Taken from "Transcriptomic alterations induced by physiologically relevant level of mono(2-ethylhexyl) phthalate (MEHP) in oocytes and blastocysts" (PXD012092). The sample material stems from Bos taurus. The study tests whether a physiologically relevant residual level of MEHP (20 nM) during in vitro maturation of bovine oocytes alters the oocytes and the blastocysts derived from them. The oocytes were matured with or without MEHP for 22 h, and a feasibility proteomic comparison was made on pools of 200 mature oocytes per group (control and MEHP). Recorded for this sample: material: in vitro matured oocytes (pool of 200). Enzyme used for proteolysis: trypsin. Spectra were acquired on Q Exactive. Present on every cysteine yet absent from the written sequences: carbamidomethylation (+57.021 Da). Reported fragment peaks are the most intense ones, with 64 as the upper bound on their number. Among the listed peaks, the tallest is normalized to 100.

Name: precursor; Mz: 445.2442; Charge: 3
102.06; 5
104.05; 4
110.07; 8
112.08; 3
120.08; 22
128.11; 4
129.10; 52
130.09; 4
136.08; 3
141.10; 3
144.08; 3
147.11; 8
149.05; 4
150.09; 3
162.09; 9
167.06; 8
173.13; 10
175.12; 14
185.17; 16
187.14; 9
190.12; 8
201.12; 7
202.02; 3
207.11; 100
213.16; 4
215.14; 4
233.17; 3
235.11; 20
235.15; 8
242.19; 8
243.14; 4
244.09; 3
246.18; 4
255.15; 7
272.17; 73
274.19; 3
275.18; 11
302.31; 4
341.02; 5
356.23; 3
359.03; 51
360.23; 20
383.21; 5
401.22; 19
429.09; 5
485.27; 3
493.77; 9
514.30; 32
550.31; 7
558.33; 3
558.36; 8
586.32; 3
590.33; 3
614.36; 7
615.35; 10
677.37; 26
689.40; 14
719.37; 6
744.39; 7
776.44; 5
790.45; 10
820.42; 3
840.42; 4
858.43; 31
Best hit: SFLKNETLEPR (0.99)
Theoretical neutral mass: 1332.7038 Da
Precursor mass error: +5.2 ppm
Explained intensity: 54%
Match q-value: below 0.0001
Explained peaks: 175.12 = y1 +R, 272.17 = y2 +P, 401.22 = y3 +E, 514.30 = y4 +L, 615.35 = y5 +T, 744.39 = y6 +E, 858.43 = y7 +N, 493.77 = y8++ +K, 550.31 = y9++ +L, 235.11 = b2 +SF, 590.33 = b5 +LKN, 719.37 = b6 +E, 820.42 = b7 +T, 255.15 = y2-NH3, 383.21 = y3-H2O, 840.42 = y7-H2O, 207.11 = a2, 187.14 = internal TL-CO, 215.14 = internal TL, 242.19 = internal LK, 243.14 = internal LE, 244.09 = internal NE, 356.23 = internal LKN, 485.27 = internal LKNE, 102.06 = imm. E, 120.08 = imm. F